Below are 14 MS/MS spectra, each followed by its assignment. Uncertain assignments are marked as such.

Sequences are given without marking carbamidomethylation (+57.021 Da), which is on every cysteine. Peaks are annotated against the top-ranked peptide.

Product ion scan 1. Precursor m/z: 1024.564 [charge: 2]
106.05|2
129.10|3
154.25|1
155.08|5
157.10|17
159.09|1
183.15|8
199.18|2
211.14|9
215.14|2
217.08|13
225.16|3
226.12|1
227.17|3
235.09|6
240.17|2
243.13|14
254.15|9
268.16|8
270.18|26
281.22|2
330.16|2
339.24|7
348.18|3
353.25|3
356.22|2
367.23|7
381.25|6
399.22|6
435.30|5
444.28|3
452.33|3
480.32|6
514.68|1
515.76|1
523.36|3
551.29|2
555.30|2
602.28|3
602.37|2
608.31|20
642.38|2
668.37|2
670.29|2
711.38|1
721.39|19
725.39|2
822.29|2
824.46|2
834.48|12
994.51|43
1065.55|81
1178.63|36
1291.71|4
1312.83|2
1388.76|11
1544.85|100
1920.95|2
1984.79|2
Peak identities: 157.10 is b2 | 254.15 is b3 | 339.24 is a4 | 367.23 is b4 | 480.32 is b5 | 129.10 is a2 | 824.46 is b8 | 711.38 is b7
Proposed sequence: VGPLLACLFENQFRRAR via the M+1 peak, 0.60; or something unlisted, 0.40
Measured neutral mass: 2047.113 Da (M+1 peak)

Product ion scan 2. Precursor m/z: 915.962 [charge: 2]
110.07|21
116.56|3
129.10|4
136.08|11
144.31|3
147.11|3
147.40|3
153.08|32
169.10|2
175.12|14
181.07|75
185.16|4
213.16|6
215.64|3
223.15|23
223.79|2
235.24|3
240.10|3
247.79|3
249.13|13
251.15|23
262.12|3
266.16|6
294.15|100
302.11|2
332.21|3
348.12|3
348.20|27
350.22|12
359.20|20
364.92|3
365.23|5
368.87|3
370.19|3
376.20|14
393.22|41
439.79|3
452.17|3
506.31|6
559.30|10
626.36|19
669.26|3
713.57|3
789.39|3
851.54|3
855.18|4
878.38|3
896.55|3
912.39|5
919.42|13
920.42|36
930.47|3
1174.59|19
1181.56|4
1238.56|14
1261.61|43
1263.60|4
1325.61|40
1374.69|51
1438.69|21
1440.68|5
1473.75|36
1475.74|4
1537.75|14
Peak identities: 294.15 is b2 | 181.07 is b1 | 1374.69 is y14-CH4SO | 1261.61 is y13-CH4SO | 393.22 is b3 | 1325.61 is y13 | 153.08 is a1 | 1438.69 is y14 | 110.07 is Imm-H | 359.20 is y3 | 626.36 is y6 | 175.12 is y1 | 1537.75 is y15 | 136.08 is Imm-Y | 266.16 is a2 | 506.31 is b4 | 213.16 is IV internal | 365.23 is a3 | 185.16 is IV-CO internal | 1181.56 is y11
Proposed sequence: [+43.0058]-HIVLSGGSTM[+15.9949]YPGLPSR, 0.90
Calculated monoisotopic mass: 1829.9094 Da
Cleavages seen: 8 of 16
Protein's organism: Homo sapiens
Measured neutral mass: 1829.909 Da

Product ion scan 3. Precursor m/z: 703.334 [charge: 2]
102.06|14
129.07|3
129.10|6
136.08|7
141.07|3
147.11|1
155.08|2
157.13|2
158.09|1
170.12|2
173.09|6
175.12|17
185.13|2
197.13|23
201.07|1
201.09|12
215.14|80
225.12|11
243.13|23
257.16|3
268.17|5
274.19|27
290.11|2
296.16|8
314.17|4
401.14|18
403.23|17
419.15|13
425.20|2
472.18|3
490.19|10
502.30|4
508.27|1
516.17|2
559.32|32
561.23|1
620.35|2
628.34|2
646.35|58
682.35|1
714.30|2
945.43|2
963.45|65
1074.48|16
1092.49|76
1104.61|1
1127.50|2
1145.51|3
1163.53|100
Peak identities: 1163.53 is y11 | 215.14 is a2 | 1092.49 is y10 | 963.45 is y9 | 646.35 is y6 | 559.32 is y5 | 274.19 is y2 | 243.13 is b2 | 175.12 is y1 | 403.23 is y3 | 1074.48 is y10-H2O | 102.06 is a1 | 201.09 is AE internal | 225.12 is b2-H2O | 296.16 is b3-H2O | 136.08 is Imm-Y | 173.09 is AE-CO internal | 314.17 is b3 | 502.30 is y4 | 1145.51 is y11-H2O | 257.16 is y2-NH3 | 185.13 is LA internal | 425.20 is b4-H2O | 157.13 is LA-CO internal | 945.43 is y9-H2O | 628.34 is y6-H2O | 158.09 is y1-NH3
Proposed sequence: ELAED[-18.0106]GYSGVEVR, 0.90
Calculated monoisotopic mass: 1404.6521 Da
Cleavages seen: 9 of 12
Protein's organism: Homo sapiens
Measured neutral mass: 1404.653 Da

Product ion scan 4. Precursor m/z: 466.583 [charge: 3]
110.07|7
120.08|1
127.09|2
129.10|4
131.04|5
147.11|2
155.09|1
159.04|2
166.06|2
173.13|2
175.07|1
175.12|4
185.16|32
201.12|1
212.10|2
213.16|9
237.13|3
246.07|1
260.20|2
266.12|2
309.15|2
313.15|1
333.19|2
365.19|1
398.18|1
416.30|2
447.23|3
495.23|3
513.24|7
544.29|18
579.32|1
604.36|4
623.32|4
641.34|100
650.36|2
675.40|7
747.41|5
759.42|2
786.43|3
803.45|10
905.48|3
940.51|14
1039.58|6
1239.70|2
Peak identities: 940.51 is y8 | 803.45 is y7 | 675.40 is y6 | 110.07 is Imm-H | 1039.58 is y9 | 131.04 is a1 | 175.12 is y1 | 604.36 is y5 | 786.43 is y7-NH3 | 159.04 is b1 | 1239.70 is y11 | 416.30 is y3 | 365.19 is VHQ internal | 246.07 is b2
Proposed sequence: [+43.0058]-DSIVHQAGMLKR, 0.85; or something unlisted, 0.15
Calculated monoisotopic mass: 1396.7245 Da
Cleavages seen: 9 of 11
Protein's organism: Homo sapiens
Measured neutral mass: 1396.727 Da

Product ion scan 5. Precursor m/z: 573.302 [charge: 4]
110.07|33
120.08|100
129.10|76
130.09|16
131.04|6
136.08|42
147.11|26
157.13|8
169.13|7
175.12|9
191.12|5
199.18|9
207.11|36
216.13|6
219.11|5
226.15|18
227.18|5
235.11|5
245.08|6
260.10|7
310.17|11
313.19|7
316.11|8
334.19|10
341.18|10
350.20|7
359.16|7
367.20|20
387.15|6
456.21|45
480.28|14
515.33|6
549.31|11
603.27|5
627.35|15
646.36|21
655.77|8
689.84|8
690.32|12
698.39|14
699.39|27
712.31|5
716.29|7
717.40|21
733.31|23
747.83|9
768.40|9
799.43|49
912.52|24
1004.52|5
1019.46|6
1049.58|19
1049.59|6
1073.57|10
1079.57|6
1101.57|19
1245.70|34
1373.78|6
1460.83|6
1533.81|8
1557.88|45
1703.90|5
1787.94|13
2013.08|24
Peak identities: 136.08 is Imm-Y | 110.07 is Imm-H | 627.35 is b10-NH3²⁺ | 175.12 is y1 | 655.77 is y10²⁺ | 1079.57 is y17-H2O²⁺ | 1019.46 is y8 | 712.31 is y11²⁺
Proposed sequence: INKRILQLCMGNHELYMR via the M+1 peak, 0.30; or something unlisted, 0.70
Measured neutral mass: 2289.179 Da (M+1 peak)

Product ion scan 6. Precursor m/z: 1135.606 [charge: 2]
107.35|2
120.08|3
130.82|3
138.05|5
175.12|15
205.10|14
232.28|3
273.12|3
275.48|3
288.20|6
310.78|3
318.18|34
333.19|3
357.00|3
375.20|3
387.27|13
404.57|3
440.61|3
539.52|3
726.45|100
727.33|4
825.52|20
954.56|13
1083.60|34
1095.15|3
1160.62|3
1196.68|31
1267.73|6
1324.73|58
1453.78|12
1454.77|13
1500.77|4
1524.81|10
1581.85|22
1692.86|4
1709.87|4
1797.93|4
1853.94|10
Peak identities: 726.45 is y6 | 1324.73 is y12 | 1083.60 is y9 | 318.18 is b3 | 1196.68 is y10 | 1581.85 is y15 | 825.52 is y7 | 175.12 is y1 | 205.10 is b2 | 387.27 is y3 | 954.56 is y8 | 1453.78 is y13 | 1853.94 is y18 | 1524.81 is y14 | 288.20 is y2 | 1267.73 is y11 | 1692.86 is y16-NH3 | 273.12 is GSQ internal | 120.08 is Imm-F
Proposed sequence: GFIVGSQGAEGALEEVPLEVLR, 0.99
Calculated monoisotopic mass: 2269.1954 Da
Cleavages seen: 16 of 21
Protein's organism: Homo sapiens
Measured neutral mass: 2269.197 Da

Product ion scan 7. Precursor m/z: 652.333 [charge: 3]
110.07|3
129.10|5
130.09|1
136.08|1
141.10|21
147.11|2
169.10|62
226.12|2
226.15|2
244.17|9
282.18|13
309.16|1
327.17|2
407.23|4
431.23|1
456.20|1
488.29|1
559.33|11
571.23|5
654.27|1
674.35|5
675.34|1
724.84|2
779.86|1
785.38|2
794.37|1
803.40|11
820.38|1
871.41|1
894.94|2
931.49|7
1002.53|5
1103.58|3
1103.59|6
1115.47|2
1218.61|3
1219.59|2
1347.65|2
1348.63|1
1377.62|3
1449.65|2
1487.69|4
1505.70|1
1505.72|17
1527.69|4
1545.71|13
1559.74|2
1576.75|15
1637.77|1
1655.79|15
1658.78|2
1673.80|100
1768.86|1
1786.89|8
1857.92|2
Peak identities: none made
Proposed sequence: no reliable match
Measured neutral mass: 1953.977 Da

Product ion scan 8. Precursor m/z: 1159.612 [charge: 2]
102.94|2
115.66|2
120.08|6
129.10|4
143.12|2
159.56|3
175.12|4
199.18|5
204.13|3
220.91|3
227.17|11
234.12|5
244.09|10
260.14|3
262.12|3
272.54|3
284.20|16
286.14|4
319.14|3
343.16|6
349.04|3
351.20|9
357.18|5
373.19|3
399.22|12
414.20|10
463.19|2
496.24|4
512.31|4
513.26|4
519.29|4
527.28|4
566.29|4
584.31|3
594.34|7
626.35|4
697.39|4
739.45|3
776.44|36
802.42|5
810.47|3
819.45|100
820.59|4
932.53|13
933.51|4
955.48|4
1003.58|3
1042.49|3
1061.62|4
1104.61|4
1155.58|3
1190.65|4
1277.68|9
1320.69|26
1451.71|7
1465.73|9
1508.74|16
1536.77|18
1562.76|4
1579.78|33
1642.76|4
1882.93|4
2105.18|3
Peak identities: 819.45 is y7 | 1579.78 is y15 | 1320.69 is y12 | 284.20 is b3 | 1508.74 is y14 | 932.53 is y8 | 399.22 is IGLD internal | 227.17 is b2 | 244.09 is DQ internal | 414.20 is GLDQ internal | 594.34 is y4 | 1451.71 is y13 | 120.08 is Imm-F | 343.16 is DQV internal | 199.18 is a2 | 357.18 is LDQ internal | 802.42 is y7-NH3 | 286.14 is GLD internal | 175.12 is y1 | 1562.76 is y15-NH3 | 512.31 is b5 | 1104.61 is y10 | 1003.58 is y9 | 810.47 is b8 | 739.45 is b7 | 373.19 is PGAF internal
Proposed sequence: IIGLDQVAGMSETALPGAFK[+43.0058]TR, 0.90
Calculated monoisotopic mass: 2317.2100 Da
Cleavages seen: 13 of 21
Protein's organism: Homo sapiens
Measured neutral mass: 2317.209 Da

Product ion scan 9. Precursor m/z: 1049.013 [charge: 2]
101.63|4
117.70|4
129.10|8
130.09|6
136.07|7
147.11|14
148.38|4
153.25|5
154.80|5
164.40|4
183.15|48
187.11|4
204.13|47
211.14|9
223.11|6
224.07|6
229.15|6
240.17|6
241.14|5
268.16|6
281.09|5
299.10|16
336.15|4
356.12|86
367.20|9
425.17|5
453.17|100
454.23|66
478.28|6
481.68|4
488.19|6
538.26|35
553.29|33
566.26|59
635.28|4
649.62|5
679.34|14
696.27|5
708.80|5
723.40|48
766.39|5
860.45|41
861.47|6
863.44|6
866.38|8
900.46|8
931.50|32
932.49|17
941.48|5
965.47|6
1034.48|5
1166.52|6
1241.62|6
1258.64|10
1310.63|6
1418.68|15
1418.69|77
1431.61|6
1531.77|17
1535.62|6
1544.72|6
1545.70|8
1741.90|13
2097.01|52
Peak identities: 453.17 is b6 | 356.12 is b5 | 454.23 is y4 | 566.26 is b7 | 2097.01 is precursor | 183.15 is PL-CO internal | 723.40 is y7 | 204.13 is y2 | 860.45 is y8 | 553.29 is y5 | 931.50 is y9 | 1531.77 is y14 | 299.10 is b4 | 1418.68 is y13 | 147.11 is y1 | 679.34 is b8 | 1741.90 is y16 | 1258.64 is y12 | 367.20 is y3 | 211.14 is PL internal | 129.10 is y1-H2O | 136.07 is Imm-Y | 1166.52 is b12 | 268.16 is GPL internal | 130.09 is y1-NH3 | 488.19 is CNNV internal | 224.07 is b3-H2O | 1544.72 is b16 | 1241.62 is y12-NH3 | 766.39 is y14²⁺ | 281.09 is b4-H2O | 187.11 is y2-NH3
Proposed sequence: GD[-18.0106]SGGPLLCNNVAHGIVSYGK, 0.70; or GDS[-18.0106]GGPLLCNNVAHGIVSYGK, 0.20
Protein's organism: Homo sapiens
Measured neutral mass: 2096.011 Da

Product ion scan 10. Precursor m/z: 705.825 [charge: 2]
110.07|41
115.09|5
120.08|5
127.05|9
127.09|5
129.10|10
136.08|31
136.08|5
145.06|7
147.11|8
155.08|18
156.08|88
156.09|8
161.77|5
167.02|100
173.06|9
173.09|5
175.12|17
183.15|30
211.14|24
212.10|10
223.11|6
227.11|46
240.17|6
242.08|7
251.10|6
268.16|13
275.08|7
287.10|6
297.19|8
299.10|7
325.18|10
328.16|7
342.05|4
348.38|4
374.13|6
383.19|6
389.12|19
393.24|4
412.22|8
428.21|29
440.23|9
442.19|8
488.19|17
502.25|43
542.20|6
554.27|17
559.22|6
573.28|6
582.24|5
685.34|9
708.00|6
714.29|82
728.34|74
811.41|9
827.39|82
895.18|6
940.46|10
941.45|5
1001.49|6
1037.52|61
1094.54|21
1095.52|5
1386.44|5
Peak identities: 156.08 is y1 | 714.29 is y6 | 827.39 is y7 | 1037.52 is y9 | 227.11 is y2 | 110.07 is Imm-H | 183.15 is PL-CO internal | 211.14 is PL internal | 1094.54 is y10 | 389.12 is CNN internal | 155.08 is GP internal | 488.19 is CNNV internal | 554.27 is y5 | 268.16 is GPL internal | 212.10 is GGP internal | 940.46 is y8 | 440.23 is y4 | 173.06 is b2 | 145.06 is a2 | 242.08 is b3-H2O | 299.10 is b4-H2O | 275.08 is CN internal | 328.16 is NNV internal | 374.13 is b5 | 127.09 is GP-CO internal
Proposed sequence: GDSGGPLLCNNVAH, 0.99
Calculated monoisotopic mass: 1409.6358 Da
Cleavages seen: 10 of 13
Protein's organism: Homo sapiens
Measured neutral mass: 1409.635 Da

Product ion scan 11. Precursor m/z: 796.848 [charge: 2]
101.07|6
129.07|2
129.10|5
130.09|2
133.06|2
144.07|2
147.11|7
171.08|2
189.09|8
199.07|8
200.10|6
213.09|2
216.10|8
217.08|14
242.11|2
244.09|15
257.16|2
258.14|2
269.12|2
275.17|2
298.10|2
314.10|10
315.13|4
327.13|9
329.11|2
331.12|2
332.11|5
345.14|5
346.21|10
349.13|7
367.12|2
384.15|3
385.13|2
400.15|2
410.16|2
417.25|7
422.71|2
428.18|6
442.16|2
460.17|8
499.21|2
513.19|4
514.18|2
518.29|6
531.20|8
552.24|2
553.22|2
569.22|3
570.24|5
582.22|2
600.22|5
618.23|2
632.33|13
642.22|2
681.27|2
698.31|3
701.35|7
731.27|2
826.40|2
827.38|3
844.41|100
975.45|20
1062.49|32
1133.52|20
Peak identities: 844.41 is y8 | 1062.49 is y10 | 1133.52 is y11 | 975.45 is y9 | 244.09 is DQ internal | 217.08 is b2 | 632.33 is y6 | 346.21 is y3 | 314.10 is b3-H2O | 327.13 is PDN internal | 531.20 is b5 | 199.07 is b2-H2O | 189.09 is a2 | 216.10 is NT internal | 460.17 is b4 | 417.25 is y4 | 147.11 is y1 | 518.29 is y5 | 200.10 is QA internal | 101.07 is Imm-Q | 428.18 is PDNT internal | 129.10 is y1-H2O | 332.11 is b3 | 345.14 is TDQ internal | 600.22 is b6-H2O | 513.19 is b5-H2O | 315.13 is DQA internal | 827.38 is y8-NH3 | 275.17 is y2 | 331.12 is DNT internal | 499.21 is PDNTA internal | 618.23 is b6 | 258.14 is y2-NH3 | 442.16 is b4-H2O | 213.09 is PD internal | 731.27 is b7-H2O | 257.16 is y2-H2O | 422.71 is y8²⁺ | 130.09 is y1-NH3 | 514.18 is b5-NH3
Proposed sequence: N[+0.9840]TDQASMPDNTAAQK, 0.98
Calculated monoisotopic mass: 1591.6784 Da
Cleavages seen: 12 of 14
Measured neutral mass: 1591.681 Da

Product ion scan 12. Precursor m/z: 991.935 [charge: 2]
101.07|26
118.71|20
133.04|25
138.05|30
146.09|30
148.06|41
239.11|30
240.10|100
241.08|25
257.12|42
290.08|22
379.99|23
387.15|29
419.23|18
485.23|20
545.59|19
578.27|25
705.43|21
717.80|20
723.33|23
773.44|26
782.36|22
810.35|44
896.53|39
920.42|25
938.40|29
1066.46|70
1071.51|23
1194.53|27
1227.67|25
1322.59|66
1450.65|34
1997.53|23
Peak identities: 1066.46 is b9 | 1322.59 is b11 | 810.35 is b7 | 148.06 is y1 | 1450.65 is b12 | 387.15 is y3-H2O | 938.40 is b8 | 1194.53 is b10 | 101.07 is Imm-Q | 133.04 is Imm-C(cam) | 782.36 is a7
Proposed sequence: AACEQLHQQQQQQQEE, 0.90
Calculated monoisotopic mass: 1981.8548 Da
Cleavages seen: 7 of 15
Protein's organism: Homo sapiens
Measured neutral mass: 1981.855 Da

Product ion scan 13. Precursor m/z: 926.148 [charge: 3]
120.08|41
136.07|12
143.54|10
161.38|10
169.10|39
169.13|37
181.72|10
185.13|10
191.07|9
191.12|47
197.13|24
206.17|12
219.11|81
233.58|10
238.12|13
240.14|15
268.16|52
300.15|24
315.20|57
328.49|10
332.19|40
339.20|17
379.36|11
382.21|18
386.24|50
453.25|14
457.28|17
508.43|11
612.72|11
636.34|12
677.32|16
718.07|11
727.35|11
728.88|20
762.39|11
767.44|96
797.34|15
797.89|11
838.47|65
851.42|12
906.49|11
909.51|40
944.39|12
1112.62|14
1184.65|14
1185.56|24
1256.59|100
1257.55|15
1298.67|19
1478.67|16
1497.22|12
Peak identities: 1256.59 is b13 | 767.44 is y9 | 219.11 is b2 | 838.47 is y10 | 315.20 is y3 | 268.16 is APV internal | 386.24 is y4 | 191.12 is a2 | 120.08 is Imm-F | 332.19 is b3 | 909.51 is y11 | 169.10 is AP internal | 169.13 is PV-CO internal | 1185.56 is b12 | 197.13 is PV internal | 382.21 is PAAAA internal | 457.28 is y5 | 339.20 is AAPV internal | 797.34 is b8 | 240.14 is AAP internal | 185.13 is LA internal
Proposed sequence: AFLADPSAFVAAAPVAAATTAAPAAAAAPAK plus an aluminium ion in place of three protons (+23.958 Da), site not determined, 0.40; or something unlisted, 0.60
Measured neutral mass: 2775.422 Da

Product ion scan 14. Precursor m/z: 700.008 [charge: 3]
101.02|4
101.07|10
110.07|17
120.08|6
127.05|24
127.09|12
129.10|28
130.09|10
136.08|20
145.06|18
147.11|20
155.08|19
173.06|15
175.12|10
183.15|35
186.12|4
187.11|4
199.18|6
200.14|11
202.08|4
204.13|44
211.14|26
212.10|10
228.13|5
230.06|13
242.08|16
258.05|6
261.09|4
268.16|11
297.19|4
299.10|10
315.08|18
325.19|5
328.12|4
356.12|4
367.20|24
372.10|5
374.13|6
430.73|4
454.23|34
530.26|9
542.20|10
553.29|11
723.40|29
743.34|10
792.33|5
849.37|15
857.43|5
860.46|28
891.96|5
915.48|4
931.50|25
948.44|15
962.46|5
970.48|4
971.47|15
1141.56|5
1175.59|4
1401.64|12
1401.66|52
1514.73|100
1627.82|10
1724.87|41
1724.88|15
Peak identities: 1514.73 is y14 | 1401.66 is y13 | 204.13 is y2 | 183.15 is PL-CO internal | 454.23 is y4 | 723.40 is y7 | 129.10 is y1-H2O | 860.46 is y8 | 211.14 is PL internal | 931.50 is y9 | 367.20 is y3 | 147.11 is y1 | 136.08 is Imm-Y | 155.08 is GP internal | 145.06 is a2 | 110.07 is Imm-H | 242.08 is b3-H2O | 1724.88 is y16 | 173.06 is b2 | 230.06 is CN[-17.0265]-CO internal | 127.09 is GP-CO internal | 553.29 is y5 | 268.16 is GPL internal | 1627.82 is y15 | 299.10 is b4-H2O | 130.09 is y1-NH3 | 212.10 is GGP internal | 258.05 is CN[-17.0265] internal | 374.13 is b5 | 325.19 is GGPL internal | 372.10 is CN[-17.0265]N internal | 356.12 is b5-H2O | 187.11 is y2-NH3 | 202.08 is SGG internal | 430.73 is y8²⁺ | 186.12 is y2-H2O
Proposed sequence: GDSGGPLLCN[-17.0265]NVAHGIVSYGK, 0.35; or GDSGGPLLCNN[-17.0265]VAHGIVSYGK, 0.35; or something unlisted, 0.30
Measured neutral mass: 2097.002 Da

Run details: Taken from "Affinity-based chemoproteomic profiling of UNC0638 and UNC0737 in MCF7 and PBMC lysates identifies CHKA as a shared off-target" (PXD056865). Organism: Homo sapiens. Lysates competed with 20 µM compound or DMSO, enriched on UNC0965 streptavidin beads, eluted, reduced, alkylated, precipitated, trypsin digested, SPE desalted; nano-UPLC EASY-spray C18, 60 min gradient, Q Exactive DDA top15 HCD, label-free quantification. The proteins underwent trypsin digestion. What were the spectra measured on? Q Exactive. The software merged each recognised isotope cluster into one peak at charge 1.